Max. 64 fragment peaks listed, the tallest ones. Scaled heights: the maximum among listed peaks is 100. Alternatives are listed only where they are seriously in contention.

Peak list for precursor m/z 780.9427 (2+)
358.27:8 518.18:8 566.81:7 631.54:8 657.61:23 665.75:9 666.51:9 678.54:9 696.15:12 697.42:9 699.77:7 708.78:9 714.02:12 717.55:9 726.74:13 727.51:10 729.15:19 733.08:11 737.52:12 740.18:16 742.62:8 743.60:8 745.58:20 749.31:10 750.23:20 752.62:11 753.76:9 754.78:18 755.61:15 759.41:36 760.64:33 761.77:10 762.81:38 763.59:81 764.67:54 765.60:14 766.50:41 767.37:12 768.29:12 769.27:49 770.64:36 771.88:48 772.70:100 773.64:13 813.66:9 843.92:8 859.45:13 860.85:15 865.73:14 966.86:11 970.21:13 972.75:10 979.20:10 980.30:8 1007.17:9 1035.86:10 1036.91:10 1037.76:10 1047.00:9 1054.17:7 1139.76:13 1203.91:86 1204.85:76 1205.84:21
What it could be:
#1 TKQPAGIVTNQLYK	90%
Formula: C70H117N19O21
Precursor error: +2.4 ppm
Explained intensity: 25%
Assignments: 358.27 (b3) | 666.51 (y12²⁺) | 678.54 (b7-H2O) | 766.50 (y6) | 767.37 (y6 13C) | 771.88 (precursor-H2O²⁺) | 865.73 (y7) | 1035.86 (y9) | 1203.91 (y11) | 1204.85 (y11 13C)

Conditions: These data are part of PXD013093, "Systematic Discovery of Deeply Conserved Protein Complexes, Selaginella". Sample from Selaginella moellendorffii. Native extract in Tris/NaCl/NP40 buffer; SEC or triple-column ion exchange (PolyWax, PolyWax, PolyCAT) HPLC fractionation; SP3 or ultrafiltration buffer exchange, reduction/alkylation, trypsin digest, C18 desalting; 75 min data-dependent LC-MS/MS on Orbitrap Fusion/Lumos. Experimental condition: run type: fraction series; material: green tissue; extract: native protein extract, size exclusion chromatography; fraction: SEC fraction 23. Proteins were cut into peptides with trypsin. MS/MS acquired on Orbitrap Fusion Lumos. Fragment m/z values are accurate only to about 0.5.